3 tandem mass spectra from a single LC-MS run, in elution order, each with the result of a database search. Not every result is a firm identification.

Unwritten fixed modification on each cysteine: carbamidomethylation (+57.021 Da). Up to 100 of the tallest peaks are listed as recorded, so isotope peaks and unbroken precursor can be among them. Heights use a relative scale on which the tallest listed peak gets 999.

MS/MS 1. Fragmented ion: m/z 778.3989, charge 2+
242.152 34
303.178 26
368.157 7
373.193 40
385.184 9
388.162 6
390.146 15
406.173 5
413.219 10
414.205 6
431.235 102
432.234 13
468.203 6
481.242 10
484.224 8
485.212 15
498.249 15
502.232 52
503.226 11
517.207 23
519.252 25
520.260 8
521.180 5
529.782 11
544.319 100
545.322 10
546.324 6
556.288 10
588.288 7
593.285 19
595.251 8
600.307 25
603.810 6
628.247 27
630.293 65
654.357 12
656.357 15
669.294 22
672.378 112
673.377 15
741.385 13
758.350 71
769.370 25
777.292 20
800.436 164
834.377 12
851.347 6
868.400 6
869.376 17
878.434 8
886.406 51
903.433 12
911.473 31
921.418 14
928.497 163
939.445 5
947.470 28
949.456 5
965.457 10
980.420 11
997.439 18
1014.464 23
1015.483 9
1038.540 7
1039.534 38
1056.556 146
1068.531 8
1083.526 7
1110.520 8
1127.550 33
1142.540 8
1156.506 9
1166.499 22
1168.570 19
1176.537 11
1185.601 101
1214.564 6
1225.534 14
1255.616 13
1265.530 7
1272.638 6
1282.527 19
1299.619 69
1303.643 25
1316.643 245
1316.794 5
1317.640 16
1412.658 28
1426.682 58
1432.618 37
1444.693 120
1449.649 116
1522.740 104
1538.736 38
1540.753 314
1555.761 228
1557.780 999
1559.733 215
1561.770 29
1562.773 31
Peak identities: no ion series assigned
Leading candidate: none found
A peptide near this m/z would explain some peaks: LQMEQQQQLQQR, 2+, precursor 779.39. Ions: b2 242.152, y2 303.178, b3 373.193, y3 431.235, b4 502.232, y4 544.319, b5 630.293, y5 672.378, b6 758.350, y6 800.436, b7 886.406, y7 928.497, b8 1014.464, y8 1056.556, b9 1127.550, y9 1185.601, b10 1255.616, y10 1316.643, y11 1444.693

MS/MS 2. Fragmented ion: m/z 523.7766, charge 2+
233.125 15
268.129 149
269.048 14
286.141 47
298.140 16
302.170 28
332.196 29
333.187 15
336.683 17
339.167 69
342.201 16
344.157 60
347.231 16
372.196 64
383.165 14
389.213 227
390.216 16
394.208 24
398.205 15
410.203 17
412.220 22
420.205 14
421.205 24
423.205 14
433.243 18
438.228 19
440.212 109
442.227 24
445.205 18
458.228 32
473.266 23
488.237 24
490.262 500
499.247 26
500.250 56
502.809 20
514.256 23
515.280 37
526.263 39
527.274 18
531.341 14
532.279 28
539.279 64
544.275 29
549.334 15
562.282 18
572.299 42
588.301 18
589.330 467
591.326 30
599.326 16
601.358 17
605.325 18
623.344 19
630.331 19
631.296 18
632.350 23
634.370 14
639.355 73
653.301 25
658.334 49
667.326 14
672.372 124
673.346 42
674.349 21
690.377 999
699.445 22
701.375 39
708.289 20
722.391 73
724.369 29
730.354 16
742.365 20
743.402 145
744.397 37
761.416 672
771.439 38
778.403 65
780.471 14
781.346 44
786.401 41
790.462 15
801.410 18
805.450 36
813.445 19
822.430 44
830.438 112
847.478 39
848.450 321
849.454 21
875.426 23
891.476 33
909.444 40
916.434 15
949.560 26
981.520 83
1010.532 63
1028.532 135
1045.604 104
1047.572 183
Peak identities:
* 389.213 = y3
* 390.216 = y3 iso1
* 526.263 = y4
* 639.355 = y5
* 658.334 = b5
* 722.391 = y6-CH4SO
* 786.401 = y6
Leading candidate: FIM[Oxidation]LHDVR
Match probability: 30%
Competing matches: something else 70%

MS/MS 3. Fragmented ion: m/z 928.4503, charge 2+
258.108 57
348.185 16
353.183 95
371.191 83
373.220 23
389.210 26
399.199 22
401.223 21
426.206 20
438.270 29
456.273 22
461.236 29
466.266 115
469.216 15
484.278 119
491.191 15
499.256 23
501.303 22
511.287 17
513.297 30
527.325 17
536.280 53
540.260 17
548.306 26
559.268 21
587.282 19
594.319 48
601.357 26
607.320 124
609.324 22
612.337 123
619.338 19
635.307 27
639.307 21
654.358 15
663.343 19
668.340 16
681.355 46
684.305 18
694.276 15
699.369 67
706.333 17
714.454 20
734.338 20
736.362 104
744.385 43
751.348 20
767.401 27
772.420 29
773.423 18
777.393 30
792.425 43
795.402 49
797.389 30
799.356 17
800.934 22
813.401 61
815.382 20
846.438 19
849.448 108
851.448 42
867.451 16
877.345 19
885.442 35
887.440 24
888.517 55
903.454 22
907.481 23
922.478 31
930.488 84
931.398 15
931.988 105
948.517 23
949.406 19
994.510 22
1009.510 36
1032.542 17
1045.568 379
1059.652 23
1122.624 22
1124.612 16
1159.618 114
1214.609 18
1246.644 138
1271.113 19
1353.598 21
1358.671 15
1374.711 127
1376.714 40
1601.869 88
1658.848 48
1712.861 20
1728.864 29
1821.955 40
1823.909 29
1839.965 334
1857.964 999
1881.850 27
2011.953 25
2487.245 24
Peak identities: no ion series assigned
Leading candidate: unidentified

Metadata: The sample analysed here came from Mus musculus. Experimental condition: extract: BONCAT-labelled protein enrichment (DBCO beads). Digestion protease: trypsin. For these measurements the instrument was timsTOF Pro.